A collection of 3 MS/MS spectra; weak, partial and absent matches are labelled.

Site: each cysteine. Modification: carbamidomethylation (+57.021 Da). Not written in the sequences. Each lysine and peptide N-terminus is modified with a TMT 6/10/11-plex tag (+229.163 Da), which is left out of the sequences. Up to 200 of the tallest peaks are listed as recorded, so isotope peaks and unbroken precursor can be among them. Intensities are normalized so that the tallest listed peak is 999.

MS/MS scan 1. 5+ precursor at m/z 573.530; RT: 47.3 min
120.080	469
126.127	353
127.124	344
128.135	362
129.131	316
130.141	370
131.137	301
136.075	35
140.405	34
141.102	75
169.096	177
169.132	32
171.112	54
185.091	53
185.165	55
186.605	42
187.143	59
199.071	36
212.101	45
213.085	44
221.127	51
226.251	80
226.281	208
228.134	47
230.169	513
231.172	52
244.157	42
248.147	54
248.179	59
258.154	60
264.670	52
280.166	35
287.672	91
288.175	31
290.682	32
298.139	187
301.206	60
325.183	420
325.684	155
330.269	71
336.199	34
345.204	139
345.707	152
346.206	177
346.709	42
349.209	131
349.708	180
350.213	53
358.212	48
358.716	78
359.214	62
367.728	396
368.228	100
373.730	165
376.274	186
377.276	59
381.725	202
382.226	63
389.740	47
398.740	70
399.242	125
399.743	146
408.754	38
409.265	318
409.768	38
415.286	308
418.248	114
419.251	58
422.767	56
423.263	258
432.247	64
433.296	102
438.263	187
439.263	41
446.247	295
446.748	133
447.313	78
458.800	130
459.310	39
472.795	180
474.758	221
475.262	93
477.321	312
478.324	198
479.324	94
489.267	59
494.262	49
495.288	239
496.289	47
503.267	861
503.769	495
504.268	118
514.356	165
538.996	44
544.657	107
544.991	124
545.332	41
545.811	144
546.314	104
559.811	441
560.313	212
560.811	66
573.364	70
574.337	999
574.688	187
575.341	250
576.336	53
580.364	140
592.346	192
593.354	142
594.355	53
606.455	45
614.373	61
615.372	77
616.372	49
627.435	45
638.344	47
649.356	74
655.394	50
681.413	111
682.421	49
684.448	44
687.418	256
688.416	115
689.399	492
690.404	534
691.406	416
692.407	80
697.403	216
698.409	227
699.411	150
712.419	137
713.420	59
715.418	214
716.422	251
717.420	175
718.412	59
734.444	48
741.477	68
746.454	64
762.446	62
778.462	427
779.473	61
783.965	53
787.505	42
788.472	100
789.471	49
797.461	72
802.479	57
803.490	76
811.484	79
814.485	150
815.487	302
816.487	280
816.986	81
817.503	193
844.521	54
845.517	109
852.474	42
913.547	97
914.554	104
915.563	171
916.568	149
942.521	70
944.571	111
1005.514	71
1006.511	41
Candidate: AHGPGLEGGLVGKPAEFT[-18.0106]IDTK 60%; alternatively AHGPGLEGGLVGKPAEFTID[-18.0106]TK 20%; alternatively something unlisted 20%
Localization is not certain.
Identified fragments (top candidate):
120.08	imm(F)
126.13	tag reporter
127.12	tag reporter
128.14	tag reporter
129.13	tag reporter
130.14	tag reporter
131.14	tag reporter
212.10	internal GPG
228.13	internal GGL
230.17	whole tag
231.17	whole tag 13C
248.15	b3++
287.67	b4-H2O++
288.18	b4-H2O++ 13C
298.14	internal PAE
301.21	b1
325.18	b5++
325.68	b5++ 13C
376.27	y1
377.28	y1 13C
381.73	b6++
382.23	b6++ 13C
438.26	b2
439.26	b2 13C
446.25	b7++
446.75	b7++ 13C
459.31	y2-H2O
474.76	b8++
475.26	b8++ 13C
477.32	y2
478.32	y2 13C
479.32	y2 13C2
494.26	b9-H2O++
495.29	b3
496.29	b3 13C
503.27	b9++
503.77	b9++ 13C
504.27	b9++ 13C2
514.36	internal VGK
544.66	b13+++
544.99	b13+++ 13C
559.81	b10++
560.31	b10++ 13C
560.81	b10++ 13C2
574.34	y3-H2O
575.34	y3-H2O 13C
592.35	b4
593.35	b4 13C
594.36	b4 13C2
627.44	internal LVGK
649.36	b5
655.39	internal KPAE
687.42	y4-H2O
688.42	y4-H2O 13C
734.44	a6
762.45	b6
788.47	y5
789.47	y5 13C
1005.51	b9
1006.51	b9 13C

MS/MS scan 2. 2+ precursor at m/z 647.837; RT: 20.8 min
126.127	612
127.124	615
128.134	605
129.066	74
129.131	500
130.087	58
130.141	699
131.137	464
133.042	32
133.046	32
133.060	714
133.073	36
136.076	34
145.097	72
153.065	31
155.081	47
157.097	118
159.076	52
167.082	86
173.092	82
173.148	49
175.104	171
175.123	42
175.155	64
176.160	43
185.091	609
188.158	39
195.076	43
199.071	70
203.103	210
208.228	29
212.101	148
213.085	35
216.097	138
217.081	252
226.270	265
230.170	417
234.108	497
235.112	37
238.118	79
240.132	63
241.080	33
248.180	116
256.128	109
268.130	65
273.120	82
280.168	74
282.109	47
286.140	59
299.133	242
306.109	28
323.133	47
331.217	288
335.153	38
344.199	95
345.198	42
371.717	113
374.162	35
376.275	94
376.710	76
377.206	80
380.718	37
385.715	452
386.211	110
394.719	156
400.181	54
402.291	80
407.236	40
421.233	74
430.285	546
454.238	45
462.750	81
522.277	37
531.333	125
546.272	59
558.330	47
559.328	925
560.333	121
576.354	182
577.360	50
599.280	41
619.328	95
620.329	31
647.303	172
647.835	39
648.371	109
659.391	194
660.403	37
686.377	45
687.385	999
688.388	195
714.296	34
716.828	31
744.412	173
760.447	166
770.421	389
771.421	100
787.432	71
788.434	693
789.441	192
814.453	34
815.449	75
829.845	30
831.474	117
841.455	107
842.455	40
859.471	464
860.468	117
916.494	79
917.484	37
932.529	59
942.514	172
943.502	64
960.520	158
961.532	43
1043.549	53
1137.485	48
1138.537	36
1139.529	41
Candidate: TVEQTATTTN 99%
Bonds covered: 9 of 9
Identified fragments:
126.13	tag reporter
127.12	tag reporter
128.13	tag reporter
129.13	tag reporter
130.14	tag reporter
131.14	tag reporter
133.06	y1
145.10	internal TA-CO
155.08	internal TA-H2O
173.09	internal TA
185.09	internal TT-H2O
203.10	internal TT
216.10	y2-H2O
217.08	y2-NH3
230.17	whole tag
234.11	y2
235.11	y2 13C
331.22	b1
335.15	y3
402.29	a2
430.29	b2
531.33	a3
559.33	b3
560.33	b3 13C
647.84	p++
659.39	a4
687.39	b4
688.39	b4 13C
770.42	b5-H2O
771.42	b5-H2O 13C
788.43	b5
789.44	b5 13C
831.47	a6
841.46	b6-H2O
842.46	b6-H2O 13C
859.47	b6
860.47	b6 13C
932.53	a7
942.51	b7-H2O
960.52	b7
1043.55	b8-H2O

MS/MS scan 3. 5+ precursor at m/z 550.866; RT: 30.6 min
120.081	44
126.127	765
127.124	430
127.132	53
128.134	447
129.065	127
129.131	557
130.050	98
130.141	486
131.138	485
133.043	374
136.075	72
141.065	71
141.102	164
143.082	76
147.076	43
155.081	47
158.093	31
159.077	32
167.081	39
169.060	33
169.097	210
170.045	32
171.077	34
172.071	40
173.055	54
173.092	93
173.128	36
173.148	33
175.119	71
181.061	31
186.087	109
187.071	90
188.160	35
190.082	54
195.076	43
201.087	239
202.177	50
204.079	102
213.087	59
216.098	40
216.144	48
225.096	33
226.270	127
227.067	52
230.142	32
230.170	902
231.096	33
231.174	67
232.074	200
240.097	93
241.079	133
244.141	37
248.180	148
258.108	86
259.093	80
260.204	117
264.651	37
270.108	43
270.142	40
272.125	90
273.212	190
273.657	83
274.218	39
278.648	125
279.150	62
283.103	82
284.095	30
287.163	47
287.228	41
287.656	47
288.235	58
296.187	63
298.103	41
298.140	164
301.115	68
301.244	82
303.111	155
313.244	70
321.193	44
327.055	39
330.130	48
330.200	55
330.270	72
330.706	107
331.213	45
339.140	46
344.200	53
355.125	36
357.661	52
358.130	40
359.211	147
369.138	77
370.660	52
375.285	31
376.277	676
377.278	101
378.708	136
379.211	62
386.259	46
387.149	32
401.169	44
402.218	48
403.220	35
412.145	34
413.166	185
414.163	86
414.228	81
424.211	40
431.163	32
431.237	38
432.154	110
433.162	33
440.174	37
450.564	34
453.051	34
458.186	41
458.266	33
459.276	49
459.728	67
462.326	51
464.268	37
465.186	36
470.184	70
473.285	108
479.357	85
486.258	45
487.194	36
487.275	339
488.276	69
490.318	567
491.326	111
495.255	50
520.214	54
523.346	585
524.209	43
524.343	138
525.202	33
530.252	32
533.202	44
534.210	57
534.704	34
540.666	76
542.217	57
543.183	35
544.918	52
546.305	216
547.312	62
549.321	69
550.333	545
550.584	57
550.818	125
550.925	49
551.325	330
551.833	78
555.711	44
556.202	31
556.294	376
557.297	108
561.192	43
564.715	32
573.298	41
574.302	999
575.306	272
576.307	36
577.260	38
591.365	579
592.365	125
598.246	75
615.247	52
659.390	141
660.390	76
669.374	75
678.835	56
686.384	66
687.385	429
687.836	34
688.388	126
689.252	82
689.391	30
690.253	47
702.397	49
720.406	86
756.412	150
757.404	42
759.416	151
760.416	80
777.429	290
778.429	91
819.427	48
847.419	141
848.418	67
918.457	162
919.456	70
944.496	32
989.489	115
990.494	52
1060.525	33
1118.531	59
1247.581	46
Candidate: EQSICAAEEQPAEDGQGETNK at M+1 99%
Bonds covered: 15 of 20
Identified fragments:
126.13	tag reporter
127.12	tag reporter
127.13	tag reporter
128.13	tag reporter
129.13	tag reporter
130.14	tag reporter
131.14	tag reporter
133.04	imm(C(cam))
141.10	internal PA-CO
143.08	internal AA
158.09	internal GQ-CO
159.08	internal GE-CO
169.06	internal GE-H2O
169.10	internal PA
173.06	internal DG
173.09	internal AE-CO
186.09	internal GQ
187.07	internal GE
201.09	internal AE
204.08	internal CA-CO
213.09	internal ET-H2O
216.10	internal QS
230.17	whole tag
231.10	internal ET
231.17	whole tag 13C
232.07	internal CA
240.10	internal EQ-H2O
241.08	internal EE-H2O
258.11	internal EQ
259.09	internal EE
272.13	internal AAE
296.19	y3++
298.14	internal PAE
301.12	internal DGQ
303.11	internal CAA
330.13	internal AEE
331.21	a1
359.21	b1
369.14	internal EEQ-H2O
376.28	y1
377.28	y1 13C
387.15	internal EEQ
401.17	internal AAEE
413.17	internal PAED
432.15	internal CAAE
433.16	internal CAAE 13C
458.19	internal AEEQ
459.28	a2
470.18	internal PAEDG
473.29	y2-NH3
487.28	b2
488.28	b2 13C
490.32	y2
491.33	y2 13C
546.31	a3
547.31	a3 13C
556.29	b3-H2O
557.30	b3-H2O 13C
574.30	b3
575.31	b3 13C
576.31	b3 13C2
591.37	y3
592.37	y3 13C
598.25	internal PAEDGQ
659.39	a4
660.39	a4 13C
669.37	b4-H2O
678.84	y11-H2O++
687.39	b4
687.84	y11++
688.39	b4 13C
689.39	b4 13C2
702.40	y4-H2O
720.41	y4
759.42	y5-H2O
760.42	y5-H2O 13C
777.43	y5
778.43	y5 13C
819.43	a5
847.42	b5
848.42	b5 13C
918.46	b6
919.46	b6 13C
944.50	y7-H2O
989.49	b7
990.49	b7 13C
1060.53	y8-NH3
1118.53	b8
1247.58	b9

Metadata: The sample was prepared from Homo sapiens. Sample conditions: strain: SaOS-2; material: osteosarcoma cells; tmt mix: MST4 overexpression and empty vector control, three replicates each. Peptides were generated by digestion with trypsin. Mass spectrometer Orbitrap Fusion, fragmentation HCD.